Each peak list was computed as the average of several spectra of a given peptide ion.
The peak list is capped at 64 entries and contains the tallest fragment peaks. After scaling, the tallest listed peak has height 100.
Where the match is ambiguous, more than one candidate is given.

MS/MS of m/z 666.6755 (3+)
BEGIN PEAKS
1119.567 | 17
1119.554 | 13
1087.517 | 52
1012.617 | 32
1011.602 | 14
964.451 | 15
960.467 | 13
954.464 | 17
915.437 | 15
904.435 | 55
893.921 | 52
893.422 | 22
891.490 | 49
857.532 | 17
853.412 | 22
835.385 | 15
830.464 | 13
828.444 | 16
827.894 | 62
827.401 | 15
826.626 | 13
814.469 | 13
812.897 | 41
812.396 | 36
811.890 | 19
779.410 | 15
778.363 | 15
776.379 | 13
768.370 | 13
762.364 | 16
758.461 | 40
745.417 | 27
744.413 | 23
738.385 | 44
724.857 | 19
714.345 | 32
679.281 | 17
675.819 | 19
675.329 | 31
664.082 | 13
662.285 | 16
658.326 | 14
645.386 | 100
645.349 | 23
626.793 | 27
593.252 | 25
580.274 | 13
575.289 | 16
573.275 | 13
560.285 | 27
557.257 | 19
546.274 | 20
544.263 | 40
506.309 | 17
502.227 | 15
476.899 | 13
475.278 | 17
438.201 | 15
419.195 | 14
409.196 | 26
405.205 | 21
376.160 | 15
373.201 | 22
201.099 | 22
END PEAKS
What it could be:
1) VLYSSVVYPHN(+0.98)YGFVPR | firm, 99%
Modified residues: deamidation on N11
Molecular formula: C96H136N22O25
Monoisotopic mass: 1997.0047 Da
Explained intensity: 23%
Backbone bonds with an ion: 8 of 16
From protein: Soluble inorganic pyrophosphatase (IPP, O48556)
Protein positions: 79-95
Organism: Zea mays
Order not shown by the fragments: V1-L2, V7-Y8, P9-H10, Y12-R17
Peak annotations:
BEGIN PEAKS
1119.567 | 17 = n/a
1119.554 | 13 = n/a
1087.517 | 52 = y9
1012.617 | 32 = n/a
1011.602 | 14 = n/a
964.451 | 15 = n/a
960.467 | 13 = n/a
954.464 | 17 = n/a
915.437 | 15 = n/a
904.435 | 55 = n/a
893.921 | 52 = n/a
893.422 | 22 = y15^2+
891.490 | 49 = n/a
857.532 | 17 = n/a
853.412 | 22 = y7
835.385 | 15 = n/a
830.464 | 13 = n/a
828.444 | 16 = n/a
827.894 | 62 = n/a
827.401 | 15 = n/a
826.626 | 13 = n/a
814.469 | 13 = n/a
812.897 | 41 = y14^2+ M+2
812.396 | 36 = y14^2+ M+1
811.890 | 19 = y14^2+
779.410 | 15 = n/a
778.363 | 15 = n/a
776.379 | 13 = n/a
768.370 | 13 = y13^2+
762.364 | 16 = n/a
758.461 | 40 = n/a
745.417 | 27 = n/a
744.413 | 23 = n/a
738.385 | 44 = y6
724.857 | 19 = y12^2+
714.345 | 32 = n/a
679.281 | 17 = n/a
675.819 | 19 = y11^2+ M+1
675.329 | 31 = y11^2+
664.082 | 13 = n/a
662.285 | 16 = n/a
658.326 | 14 = n/a
645.386 | 100 = n/a
645.349 | 23 = n/a
626.793 | 27 = n/a
593.252 | 25 = n/a
580.274 | 13 = n/a
575.289 | 16 = n/a
573.275 | 13 = n/a
560.285 | 27 = n/a
557.257 | 19 = n/a
546.274 | 20 = n/a
544.263 | 40 = y9^2+
506.309 | 17 = n/a
502.227 | 15 = n/a
476.899 | 13 = n/a
475.278 | 17 = n/a
438.201 | 15 = n/a
419.195 | 14 = n/a
409.196 | 26 = n/a
405.205 | 21 = n/a
376.160 | 15 = n/a
373.201 | 22 = n/a
201.099 | 22 = n/a
END PEAKS

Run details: Source species: Zea mays. Peptides were fragmented with CID.